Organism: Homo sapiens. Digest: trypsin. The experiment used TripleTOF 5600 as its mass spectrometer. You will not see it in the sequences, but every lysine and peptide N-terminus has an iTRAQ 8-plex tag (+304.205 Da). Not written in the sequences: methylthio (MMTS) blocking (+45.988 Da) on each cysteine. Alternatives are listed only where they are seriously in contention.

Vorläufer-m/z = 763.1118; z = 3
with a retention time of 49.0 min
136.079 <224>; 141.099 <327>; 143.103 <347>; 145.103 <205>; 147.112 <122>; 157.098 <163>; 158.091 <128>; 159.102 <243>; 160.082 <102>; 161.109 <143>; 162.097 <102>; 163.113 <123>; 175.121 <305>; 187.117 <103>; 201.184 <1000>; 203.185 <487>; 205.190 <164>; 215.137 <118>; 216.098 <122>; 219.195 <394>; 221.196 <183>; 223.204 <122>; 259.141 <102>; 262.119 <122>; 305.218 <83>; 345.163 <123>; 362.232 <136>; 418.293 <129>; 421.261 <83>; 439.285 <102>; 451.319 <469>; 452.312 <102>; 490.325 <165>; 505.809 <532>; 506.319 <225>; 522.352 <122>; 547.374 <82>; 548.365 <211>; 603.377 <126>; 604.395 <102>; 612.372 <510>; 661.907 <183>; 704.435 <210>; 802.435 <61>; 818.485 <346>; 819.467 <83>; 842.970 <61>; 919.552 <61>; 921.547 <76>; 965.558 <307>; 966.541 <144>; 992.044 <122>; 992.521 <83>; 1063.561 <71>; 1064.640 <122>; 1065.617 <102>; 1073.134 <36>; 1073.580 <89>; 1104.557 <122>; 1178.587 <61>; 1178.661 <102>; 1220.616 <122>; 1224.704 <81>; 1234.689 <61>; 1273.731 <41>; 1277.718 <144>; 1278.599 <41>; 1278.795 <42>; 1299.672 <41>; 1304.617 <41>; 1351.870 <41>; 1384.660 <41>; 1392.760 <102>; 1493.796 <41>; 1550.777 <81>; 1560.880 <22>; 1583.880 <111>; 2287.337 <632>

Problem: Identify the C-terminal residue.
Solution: That is arginine (R).

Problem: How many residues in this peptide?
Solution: Number of residues: 15.

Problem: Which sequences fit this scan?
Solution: KGTDVNVFNTILTTR - confident, 99%

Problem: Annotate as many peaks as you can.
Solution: y1-NH3 = 158.09; y1 = 175.12; y2-NH3 = 259.14; b3-H2O++ = 439.29; b4++ = 505.81; y5 = 603.38; b6++ = 612.37; b7++ = 661.91; y6 = 704.44; y7 = 818.49; b10++ = 842.97; y8 = 965.56; y10 = 1178.66; y11 = 1277.72; y12 = 1392.76; y13 = 1493.80; b9 = 1583.88; p = 2287.34